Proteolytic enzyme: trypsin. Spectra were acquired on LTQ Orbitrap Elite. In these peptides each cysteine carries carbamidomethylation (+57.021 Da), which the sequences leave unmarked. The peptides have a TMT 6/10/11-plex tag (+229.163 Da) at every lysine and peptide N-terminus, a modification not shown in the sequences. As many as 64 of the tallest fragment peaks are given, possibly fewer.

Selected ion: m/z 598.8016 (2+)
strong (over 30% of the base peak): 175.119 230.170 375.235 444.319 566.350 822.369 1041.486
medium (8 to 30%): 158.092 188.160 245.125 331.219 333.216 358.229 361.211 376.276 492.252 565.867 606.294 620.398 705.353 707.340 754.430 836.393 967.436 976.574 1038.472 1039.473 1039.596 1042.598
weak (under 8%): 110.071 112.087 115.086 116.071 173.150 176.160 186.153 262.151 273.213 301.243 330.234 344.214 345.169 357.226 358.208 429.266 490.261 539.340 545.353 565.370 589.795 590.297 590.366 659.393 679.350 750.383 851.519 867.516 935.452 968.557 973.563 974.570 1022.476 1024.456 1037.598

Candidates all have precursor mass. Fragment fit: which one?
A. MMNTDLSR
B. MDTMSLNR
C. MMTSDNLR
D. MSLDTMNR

(A)
The number of matched b and y ions is 13 for A, 4 for B, 6 for C and 4 for D.

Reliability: high, 99%
Fragment ions:
y1 +R: 175.119
y2 +S: 262.151
y3 +L: 375.235
y4 +D: 490.261
y6 +NT: 705.353
y7 +M: 836.393
b1 +M: 361.211
b2 +M: 492.252
b3 +N: 606.294
b4 +T: 707.340
b5 +D: 822.369
b6 +L: 935.452
b7 +S: 1022.476
y1-NH3: 158.092
y2-NH3: 245.125
y3-H2O: 357.226
y3-NH3: 358.208
a1: 333.216
a4: 679.350
parent-H2O 2+: 589.795
imm R-NH3: 112.087
whole tag: 230.170
parent-H2O 2+ isotope: 590.297